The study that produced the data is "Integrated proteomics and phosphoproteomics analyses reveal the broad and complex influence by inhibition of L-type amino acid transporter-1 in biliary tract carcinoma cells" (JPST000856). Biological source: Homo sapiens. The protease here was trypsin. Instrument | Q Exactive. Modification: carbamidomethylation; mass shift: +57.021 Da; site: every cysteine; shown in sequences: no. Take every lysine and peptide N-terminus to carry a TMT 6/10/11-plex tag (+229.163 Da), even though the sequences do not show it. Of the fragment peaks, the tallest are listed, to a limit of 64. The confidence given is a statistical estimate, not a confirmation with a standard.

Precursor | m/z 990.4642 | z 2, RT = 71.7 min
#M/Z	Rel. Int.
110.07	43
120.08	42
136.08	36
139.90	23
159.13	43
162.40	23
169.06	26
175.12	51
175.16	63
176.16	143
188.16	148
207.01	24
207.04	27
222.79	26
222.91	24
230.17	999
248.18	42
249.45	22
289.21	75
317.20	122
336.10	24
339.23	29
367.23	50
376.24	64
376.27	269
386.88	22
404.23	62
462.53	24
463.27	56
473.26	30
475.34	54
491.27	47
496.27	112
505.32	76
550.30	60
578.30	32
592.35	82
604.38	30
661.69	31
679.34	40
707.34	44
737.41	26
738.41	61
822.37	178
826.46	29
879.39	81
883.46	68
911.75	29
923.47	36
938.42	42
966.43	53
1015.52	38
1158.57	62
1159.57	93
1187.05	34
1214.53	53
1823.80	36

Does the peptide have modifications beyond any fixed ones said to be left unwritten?
None.

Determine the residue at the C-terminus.
K, that is, lysine.

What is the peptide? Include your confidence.
SSSSEDGSMGSFSEK (99%)

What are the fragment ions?
imm. F = 120.08 | intact tag = 230.17 | a1 = 289.21 | b1 = 317.20 | a2 = 376.24 | y1 = 376.27 | b2 = 404.23 | a3 = 463.27 | b3-H2O = 473.26 | b3 = 491.27 | y2 = 505.32 | a4 = 550.30 | b4 = 578.30 | y3 = 592.35 | a5 = 679.34 | b5 = 707.34 | b6 = 822.37 | y5 = 826.46 | b7 = 879.39 | y6 = 883.46 | a8 = 938.42 | b8 = 966.43 | y9 = 1158.57

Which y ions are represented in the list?
y1, y2, y3, y5, y6 and y9.